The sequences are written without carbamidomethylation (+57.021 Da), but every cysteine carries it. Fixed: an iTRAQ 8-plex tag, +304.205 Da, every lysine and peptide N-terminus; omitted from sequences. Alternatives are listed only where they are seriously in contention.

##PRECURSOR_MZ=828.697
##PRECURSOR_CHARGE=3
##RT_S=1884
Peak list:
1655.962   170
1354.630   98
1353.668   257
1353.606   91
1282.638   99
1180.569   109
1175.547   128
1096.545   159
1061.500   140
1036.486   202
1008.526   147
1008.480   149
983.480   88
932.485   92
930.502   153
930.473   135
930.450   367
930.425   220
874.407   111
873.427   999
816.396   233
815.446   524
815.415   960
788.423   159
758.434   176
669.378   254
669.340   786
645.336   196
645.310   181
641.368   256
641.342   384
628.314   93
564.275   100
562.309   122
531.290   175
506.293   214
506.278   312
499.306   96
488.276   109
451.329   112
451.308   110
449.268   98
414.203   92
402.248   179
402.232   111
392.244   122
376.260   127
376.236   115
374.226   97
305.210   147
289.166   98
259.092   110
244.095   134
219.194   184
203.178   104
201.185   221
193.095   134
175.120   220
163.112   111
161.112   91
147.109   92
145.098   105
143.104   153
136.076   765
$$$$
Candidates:
1) SGGYFGYGSENMDGLNELNR (firm, 99%)
Elemental formula: C99[13C]7H158N29[15N]O37S
Calculated mass: 2483.1330 Da
Bonds covered: 18 of 19
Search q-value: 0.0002
Neutral mass: 2483.069 Da
Order not fixed by the main ion series: G8-S9
Fragment matches:
mz,ion
136.076,imm. Y
175.120,y1
244.095,int(EN)
289.166,y2
305.210,intact tag
392.244,b1
402.248,y3
414.203,int(GLNE)
449.268,b2
488.276,b3-H2O
506.293,b3
531.290,y4
628.314,y5-NH3
641.368,a4
645.336,y5
669.340,b4
758.434,y6
788.423,a5
815.446,y7
816.396,b5
873.427,b6
930.473,y8
1008.526,a7
1036.486,b7
1061.500,y9
1175.547,y10
1180.569,b9

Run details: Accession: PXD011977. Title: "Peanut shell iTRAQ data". The specimen is from Arachis hypogaea. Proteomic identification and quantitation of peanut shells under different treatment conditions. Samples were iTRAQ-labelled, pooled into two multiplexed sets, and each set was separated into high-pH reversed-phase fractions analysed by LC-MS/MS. Experimental condition: run type: fraction series; material: shell; extract: high-pH reversed-phase peptide fraction; itraq channels: mixed treatment conditions. Enzyme: trypsin. The instrument in this experiment was TripleTOF 5600.